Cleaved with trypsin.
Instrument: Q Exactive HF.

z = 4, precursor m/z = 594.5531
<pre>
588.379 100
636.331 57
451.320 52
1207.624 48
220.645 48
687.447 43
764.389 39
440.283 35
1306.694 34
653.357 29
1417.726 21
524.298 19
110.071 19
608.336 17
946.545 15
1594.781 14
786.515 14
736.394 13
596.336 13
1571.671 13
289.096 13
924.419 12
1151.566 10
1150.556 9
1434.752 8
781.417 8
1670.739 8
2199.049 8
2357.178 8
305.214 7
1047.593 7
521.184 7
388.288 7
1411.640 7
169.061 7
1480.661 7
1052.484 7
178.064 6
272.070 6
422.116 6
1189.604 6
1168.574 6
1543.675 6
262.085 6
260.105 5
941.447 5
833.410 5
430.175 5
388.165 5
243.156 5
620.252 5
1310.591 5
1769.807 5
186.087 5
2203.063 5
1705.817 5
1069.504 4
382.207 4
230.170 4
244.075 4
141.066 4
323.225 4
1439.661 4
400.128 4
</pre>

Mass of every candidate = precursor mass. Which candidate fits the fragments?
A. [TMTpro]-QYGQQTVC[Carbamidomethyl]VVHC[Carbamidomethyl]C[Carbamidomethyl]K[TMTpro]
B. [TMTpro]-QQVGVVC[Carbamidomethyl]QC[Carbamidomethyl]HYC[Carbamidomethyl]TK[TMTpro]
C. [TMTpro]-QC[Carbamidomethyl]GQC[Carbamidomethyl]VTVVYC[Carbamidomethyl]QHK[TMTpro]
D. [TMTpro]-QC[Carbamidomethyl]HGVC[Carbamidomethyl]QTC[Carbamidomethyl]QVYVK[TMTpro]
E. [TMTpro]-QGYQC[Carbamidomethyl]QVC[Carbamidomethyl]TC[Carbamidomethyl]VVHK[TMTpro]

Candidate E, [TMTpro]-QGYQC[Carbamidomethyl]QVC[Carbamidomethyl]TC[Carbamidomethyl]VVHK[TMTpro].

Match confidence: firm
Assigned peaks: [(110.071, "immonium H"), (244.075, "C[Carbamidomethyl]T-H2O internal"), (260.105, "VC[Carbamidomethyl] internal"), (262.085, "C[Carbamidomethyl]T internal"), (289.096, "QC[Carbamidomethyl] internal"), (305.214, "cleaved tag"), (388.165, "C[Carbamidomethyl]QV internal"), (422.116, "C[Carbamidomethyl]TC[Carbamidomethyl] internal"), (451.320, "y1"), (521.184, "VC[Carbamidomethyl]TC[Carbamidomethyl] internal"), (524.298, "y6++"), (588.379, "y2"), (636.331, "b3-NH3"), (653.357, "b3"), (687.447, "y3"), (764.389, "b4-NH3"), (781.417, "b4"), (786.515, "y4"), (924.419, "b5-NH3"), (941.447, "b5"), (946.545, "y5"), (1047.593, "y6"), (1052.484, "b6-NH3"), (1069.504, "b6"), (1150.556, "b7-H2O"), (1151.566, "b7-H2O iso1"), (1168.574, "b7"), (1189.604, "y7-H2O"), (1207.624, "y7"), (1306.694, "y8"), (1310.591, "b8-H2O"), (1411.640, "b9-H2O"), (1417.726, "y9-NH3"), (1434.752, "y9"), (1571.671, "b10-H2O"), (1594.781, "y10"), (1670.739, "b11-H2O"), (1705.817, "y11-NH3"), (1769.807, "b12-H2O")]